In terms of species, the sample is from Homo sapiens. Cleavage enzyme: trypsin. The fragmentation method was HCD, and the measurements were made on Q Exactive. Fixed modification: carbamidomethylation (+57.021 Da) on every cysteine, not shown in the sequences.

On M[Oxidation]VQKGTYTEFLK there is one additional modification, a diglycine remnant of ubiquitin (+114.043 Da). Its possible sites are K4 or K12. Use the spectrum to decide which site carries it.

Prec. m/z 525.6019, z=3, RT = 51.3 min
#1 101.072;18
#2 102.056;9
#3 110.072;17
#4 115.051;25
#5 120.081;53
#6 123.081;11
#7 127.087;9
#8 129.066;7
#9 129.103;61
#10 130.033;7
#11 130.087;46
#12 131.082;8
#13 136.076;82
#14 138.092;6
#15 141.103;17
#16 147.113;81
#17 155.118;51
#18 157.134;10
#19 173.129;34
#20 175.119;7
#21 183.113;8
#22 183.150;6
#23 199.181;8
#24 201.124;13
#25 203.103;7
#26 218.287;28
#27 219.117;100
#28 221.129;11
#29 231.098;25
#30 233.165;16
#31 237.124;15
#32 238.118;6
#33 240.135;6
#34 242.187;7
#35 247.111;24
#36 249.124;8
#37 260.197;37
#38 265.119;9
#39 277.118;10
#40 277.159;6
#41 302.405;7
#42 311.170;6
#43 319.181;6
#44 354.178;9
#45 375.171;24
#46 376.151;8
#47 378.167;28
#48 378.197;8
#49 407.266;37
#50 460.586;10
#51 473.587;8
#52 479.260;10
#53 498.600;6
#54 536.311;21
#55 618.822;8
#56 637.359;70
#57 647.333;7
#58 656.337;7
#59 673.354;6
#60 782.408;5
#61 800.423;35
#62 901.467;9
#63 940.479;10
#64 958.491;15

For y1 at 147.113, y2 at 260.197 and y5 at 637.359, K4 gives a match and placement on K12 gives none. The peptide is M[Oxidation]VQK[GG]GTYTEFLK, with the modification on K4.

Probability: 0.99
Fragment ions:
147.11,y1
260.20,y2
407.27,y3
536.31,y4
637.36,y5
319.18,y5++
800.42,y6
901.47,y7
958.49,y8
247.11,b2
375.17,b3
129.10,y1-H2O
130.09,y1-NH3
242.19,y2-H2O
782.41,y6-H2O
940.48,y8-H2O
656.34,y10-NH3++
183.11,b2-CH4SO
311.17,b3-CH4SO
219.12,a2
203.10,internal TE-CO
231.10,internal TE
237.12,internal TY-CO
249.12,internal EF-CO
265.12,internal TY
277.12,internal EF
378.17,internal TEF
101.07,Imm-Q
102.06,Imm-E
120.08,Imm-F
136.08,Imm-Y